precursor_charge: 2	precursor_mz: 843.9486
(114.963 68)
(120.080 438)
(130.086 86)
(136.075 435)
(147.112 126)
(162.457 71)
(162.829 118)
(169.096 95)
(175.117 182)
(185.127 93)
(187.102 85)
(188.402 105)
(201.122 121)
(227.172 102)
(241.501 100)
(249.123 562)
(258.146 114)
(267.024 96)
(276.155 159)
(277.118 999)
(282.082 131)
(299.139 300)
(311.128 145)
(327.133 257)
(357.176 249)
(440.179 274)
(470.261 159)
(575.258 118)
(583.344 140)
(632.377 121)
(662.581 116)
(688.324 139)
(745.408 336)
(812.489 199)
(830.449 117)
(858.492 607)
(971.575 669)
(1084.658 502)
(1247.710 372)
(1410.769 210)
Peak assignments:
* 277.118 = b2
* 971.575 = y8
* 858.492 = y7
* 249.123 = a2
* 1084.658 = y9
* 120.080 = Imm-F
* 136.075 = Imm-Y
* 1247.710 = y10
* 745.408 = y6
* 299.139 = internal YY-CO
* 440.179 = b3
* 327.133 = internal YY
* 357.176 = internal LNE
* 1410.769 = y11
* 276.155 = y2
* 470.261 = internal LLNE
* 147.112 = y1
* 258.146 = y2-H2O
* 130.086 = y1-NH3
Suggested sequence: FEYYLLLNELLEK (prob. 0.50); FEYYILLNELLEK (prob. 0.50)

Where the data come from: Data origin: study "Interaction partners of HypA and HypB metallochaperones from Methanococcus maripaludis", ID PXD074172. The specimen is from Methanococcus maripaludis. Conditions of this sample: material: Strep-Tactin affinity-purified protein complexes. The proteins were cleaved with trypsin. The instrument used was Orbitrap Fusion Lumos.